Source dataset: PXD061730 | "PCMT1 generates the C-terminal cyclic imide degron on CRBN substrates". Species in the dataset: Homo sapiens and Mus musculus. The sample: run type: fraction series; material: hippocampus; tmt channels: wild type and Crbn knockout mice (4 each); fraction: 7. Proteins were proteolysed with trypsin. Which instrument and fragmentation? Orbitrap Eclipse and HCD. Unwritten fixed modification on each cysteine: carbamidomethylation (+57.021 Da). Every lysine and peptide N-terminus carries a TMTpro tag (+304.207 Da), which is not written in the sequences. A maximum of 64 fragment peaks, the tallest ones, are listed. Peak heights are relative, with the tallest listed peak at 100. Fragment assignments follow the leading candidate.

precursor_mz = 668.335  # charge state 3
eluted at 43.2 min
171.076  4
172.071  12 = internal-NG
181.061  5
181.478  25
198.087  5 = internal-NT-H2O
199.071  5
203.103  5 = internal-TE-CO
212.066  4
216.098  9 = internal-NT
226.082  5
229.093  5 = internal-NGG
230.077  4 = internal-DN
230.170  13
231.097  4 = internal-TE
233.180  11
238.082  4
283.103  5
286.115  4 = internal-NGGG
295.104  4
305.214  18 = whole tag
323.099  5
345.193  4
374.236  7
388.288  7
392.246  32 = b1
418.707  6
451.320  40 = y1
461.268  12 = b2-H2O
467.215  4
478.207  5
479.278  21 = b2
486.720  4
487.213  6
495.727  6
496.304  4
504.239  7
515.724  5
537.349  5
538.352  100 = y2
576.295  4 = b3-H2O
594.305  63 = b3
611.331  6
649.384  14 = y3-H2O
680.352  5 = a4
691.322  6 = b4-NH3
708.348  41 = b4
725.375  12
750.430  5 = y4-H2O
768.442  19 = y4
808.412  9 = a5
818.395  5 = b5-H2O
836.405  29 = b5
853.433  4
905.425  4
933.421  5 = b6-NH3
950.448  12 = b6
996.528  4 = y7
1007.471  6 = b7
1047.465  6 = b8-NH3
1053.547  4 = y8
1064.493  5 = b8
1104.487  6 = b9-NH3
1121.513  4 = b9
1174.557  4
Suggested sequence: SSDNQNGGGNTESK
Chance of being right: 99%
Also possible: none
Modifications: only the fixed ones
Chemical formula: C67[13C]14H133N21[15N]4O33
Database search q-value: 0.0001
From protein: ATP-dependent RNA helicase DDX3Y (Ddx3y, Q62095)
Taxon: Mus musculus
Measured neutral mass: 2001.983 Da